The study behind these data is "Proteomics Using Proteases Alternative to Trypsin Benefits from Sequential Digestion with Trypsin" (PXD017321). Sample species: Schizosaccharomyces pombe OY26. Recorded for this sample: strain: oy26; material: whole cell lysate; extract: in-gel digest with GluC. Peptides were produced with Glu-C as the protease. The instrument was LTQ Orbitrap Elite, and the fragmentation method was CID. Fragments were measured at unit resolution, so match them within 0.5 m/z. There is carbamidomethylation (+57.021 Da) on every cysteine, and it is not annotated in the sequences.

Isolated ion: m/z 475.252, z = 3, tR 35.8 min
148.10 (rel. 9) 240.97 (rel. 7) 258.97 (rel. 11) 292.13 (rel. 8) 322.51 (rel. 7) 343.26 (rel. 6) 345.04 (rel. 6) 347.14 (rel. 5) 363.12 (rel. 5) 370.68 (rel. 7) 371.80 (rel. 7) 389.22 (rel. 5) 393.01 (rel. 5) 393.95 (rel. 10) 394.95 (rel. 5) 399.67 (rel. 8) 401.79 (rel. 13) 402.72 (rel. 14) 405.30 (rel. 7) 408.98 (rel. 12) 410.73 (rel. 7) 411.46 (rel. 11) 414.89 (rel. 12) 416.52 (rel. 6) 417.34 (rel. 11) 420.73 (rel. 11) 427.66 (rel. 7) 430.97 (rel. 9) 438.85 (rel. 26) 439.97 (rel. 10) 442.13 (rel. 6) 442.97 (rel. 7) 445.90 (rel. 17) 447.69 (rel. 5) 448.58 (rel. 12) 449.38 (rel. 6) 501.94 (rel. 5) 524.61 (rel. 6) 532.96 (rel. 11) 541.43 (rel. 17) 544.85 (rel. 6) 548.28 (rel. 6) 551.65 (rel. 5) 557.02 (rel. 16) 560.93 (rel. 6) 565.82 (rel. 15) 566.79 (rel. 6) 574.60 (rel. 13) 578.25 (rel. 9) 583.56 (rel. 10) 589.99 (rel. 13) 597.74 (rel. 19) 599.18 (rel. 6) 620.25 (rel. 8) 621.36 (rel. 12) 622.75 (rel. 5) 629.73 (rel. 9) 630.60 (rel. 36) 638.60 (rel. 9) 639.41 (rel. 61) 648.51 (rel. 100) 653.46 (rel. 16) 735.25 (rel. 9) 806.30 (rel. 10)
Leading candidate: KTIKFADKSQEE
Conf.: 0.99
Lower-ranked matches: none found
Molecular formula: C62H102N16O22
Theoretical neutral mass: 1422.7355 Da
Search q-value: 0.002
From protein: Chromatin-associated protein swi6 (swi6, P40381)
Taxon: Schizosaccharomyces pombe
Observed mass: 1422.734 Da
Order not fixed by the main ion series: K4-F5, K8-S9
Peak assignments:
m/z 648.51: y11(2+)
m/z 597.74: y10(2+)
m/z 541.43: y9(2+)
m/z 402.72: b7(2+)
m/z 574.60: b10(2+)
m/z 393.95: b7-H2O(2+)
m/z 806.30: y7
m/z 148.10: y1
m/z 735.25: y6
m/z 620.25: y5
m/z 405.30: y3
m/z 343.26: b3